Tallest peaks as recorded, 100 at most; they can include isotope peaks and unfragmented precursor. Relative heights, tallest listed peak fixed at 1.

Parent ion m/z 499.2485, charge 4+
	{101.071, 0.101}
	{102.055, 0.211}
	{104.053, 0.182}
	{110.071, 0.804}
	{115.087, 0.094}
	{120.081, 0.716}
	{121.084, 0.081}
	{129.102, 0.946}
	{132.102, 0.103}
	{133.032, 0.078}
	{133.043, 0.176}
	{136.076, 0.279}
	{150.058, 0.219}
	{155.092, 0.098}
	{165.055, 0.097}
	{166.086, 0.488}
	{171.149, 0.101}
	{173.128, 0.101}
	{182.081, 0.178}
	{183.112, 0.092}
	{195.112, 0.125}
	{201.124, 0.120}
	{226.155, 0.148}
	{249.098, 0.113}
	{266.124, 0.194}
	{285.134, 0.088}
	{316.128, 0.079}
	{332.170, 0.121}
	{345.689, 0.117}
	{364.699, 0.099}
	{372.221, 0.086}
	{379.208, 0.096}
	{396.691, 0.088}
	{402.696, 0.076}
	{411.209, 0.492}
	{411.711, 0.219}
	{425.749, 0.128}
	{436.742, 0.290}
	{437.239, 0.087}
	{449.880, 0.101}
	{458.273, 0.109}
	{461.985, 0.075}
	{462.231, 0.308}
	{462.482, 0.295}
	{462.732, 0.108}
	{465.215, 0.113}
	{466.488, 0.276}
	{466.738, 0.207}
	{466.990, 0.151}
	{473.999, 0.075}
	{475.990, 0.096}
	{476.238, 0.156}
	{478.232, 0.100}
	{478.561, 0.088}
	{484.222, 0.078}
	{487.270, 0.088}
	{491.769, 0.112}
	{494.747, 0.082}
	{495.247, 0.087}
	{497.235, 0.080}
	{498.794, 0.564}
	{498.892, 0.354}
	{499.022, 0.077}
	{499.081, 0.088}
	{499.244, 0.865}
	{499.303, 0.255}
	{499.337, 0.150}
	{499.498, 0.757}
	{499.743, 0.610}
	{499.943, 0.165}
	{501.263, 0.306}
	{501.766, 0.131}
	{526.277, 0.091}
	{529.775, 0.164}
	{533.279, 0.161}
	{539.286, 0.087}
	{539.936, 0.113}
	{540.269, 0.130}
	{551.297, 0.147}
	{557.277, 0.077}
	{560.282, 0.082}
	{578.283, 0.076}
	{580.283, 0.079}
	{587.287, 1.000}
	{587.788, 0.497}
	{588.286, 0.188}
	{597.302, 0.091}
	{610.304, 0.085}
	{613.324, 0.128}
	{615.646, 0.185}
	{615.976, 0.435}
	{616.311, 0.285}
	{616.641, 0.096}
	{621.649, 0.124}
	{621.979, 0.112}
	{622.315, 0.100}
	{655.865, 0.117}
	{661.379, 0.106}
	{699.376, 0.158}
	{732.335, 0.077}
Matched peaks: y(1) 150.06, y(5) 661.38, y(6) 2+ 411.21, y(8) 2+ 497.24, b(6) 2+ 372.22, b(7) 2+ 436.74, b(8) 2+ 501.26, b(9) 2+ 529.78, b(10) 2+ 587.29, b(13) 3+ 539.94, b(15) 3+ 615.65, y(6)-NH3 2+ 402.70, b(5)-NH3 613.32, b(10)-H2O 2+ 578.28, prec-H2O 4+ 494.75, imm(E) 102.06, imm(M) 104.05, imm(C(cam)) 133.04, y(6) 2+ isotope 411.71, b(7) 2+ isotope 437.24, b(8) 2+ isotope 501.77, b(13) 3+ isotope 540.27, b(10) 2+ isotope 587.79, b(10) 2+ 2nd isotope 588.29
Candidate: RRMSVIEEGDC[Carbamidomethyl]KRINM
Conf.: confident, 99%
Modifications: carbamidomethylation on C11; Calculated mass: 1992.9656 Da; Matched intensity: 26%; Backbone bonds with an ion: 8 of 15; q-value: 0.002; From protein: Glycogen phosphorylase, brain form (PYGB, P11216); Residues: 427-442; Neutral mass: 1992.965 Da; Peptide ends: one end was not made by the enzyme; Stretches of unproven order: R1-I6, K12-R13, I14-N15

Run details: Organism(s): Homo sapiens. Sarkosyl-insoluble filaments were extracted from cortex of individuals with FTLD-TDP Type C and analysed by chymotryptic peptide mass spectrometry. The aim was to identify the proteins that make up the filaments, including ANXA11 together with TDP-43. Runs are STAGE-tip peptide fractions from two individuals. Recorded for this sample: material: prefrontal cortex, sarkosyl-insoluble filament extract; clinical group: FTLD-TDP type C; extract: sarkosyl-insoluble, chymotrypsin digest; fraction: 3. The digesting enzyme was chymotrypsin. The instrument was Q Exactive Plus, and the fragmentation method was HCD.